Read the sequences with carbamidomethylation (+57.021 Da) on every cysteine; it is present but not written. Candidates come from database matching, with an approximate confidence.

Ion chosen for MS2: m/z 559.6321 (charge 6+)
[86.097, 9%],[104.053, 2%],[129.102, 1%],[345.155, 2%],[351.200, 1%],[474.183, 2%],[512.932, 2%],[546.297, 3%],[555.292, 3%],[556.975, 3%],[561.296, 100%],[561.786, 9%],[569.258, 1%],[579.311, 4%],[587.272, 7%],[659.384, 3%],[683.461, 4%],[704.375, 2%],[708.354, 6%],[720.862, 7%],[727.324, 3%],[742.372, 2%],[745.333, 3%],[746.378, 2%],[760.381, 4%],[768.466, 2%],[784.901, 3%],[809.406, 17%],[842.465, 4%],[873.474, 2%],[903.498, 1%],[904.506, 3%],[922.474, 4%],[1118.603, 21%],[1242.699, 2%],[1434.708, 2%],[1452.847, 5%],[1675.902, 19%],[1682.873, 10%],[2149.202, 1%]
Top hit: QTDELTGMTNIEVLDAKDRPAAGKDIRPAVK
Confidence in the match: 60%
Measured neutral mass: 3351.749 Da
Fragment annotation: 86.097 immonium L/I; 104.053 immonium M; 129.102 y1-H2O+; 474.183 b4+; 569.258 b5-H2O+; 587.272 b5+; 683.461 y6+; 727.324 b7-H2O+; 745.333 b7+; 904.506 y17++; 2149.202 y20+

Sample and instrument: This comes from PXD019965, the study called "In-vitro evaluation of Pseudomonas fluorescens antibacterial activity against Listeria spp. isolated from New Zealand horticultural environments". Organism(s): Pseudomonas fluorescens. Cultures grown 24 h in BHI broth, pelleted; whole-cell lysates urea-denatured, cysteines alkylated with iodoacetamide, trypsin digested; nanoLC-MS/MS on TripleTOF 6600 with information-dependent acquisition, ProteinPilot search against UniProt P. fluorescens. Sample conditions: material: cells; medium: BHI broth; time: 24 h growth; extract: whole-cell lysate, tryptic digest. Enzyme used for proteolysis: trypsin. Acquisition was done on TripleTOF 6600.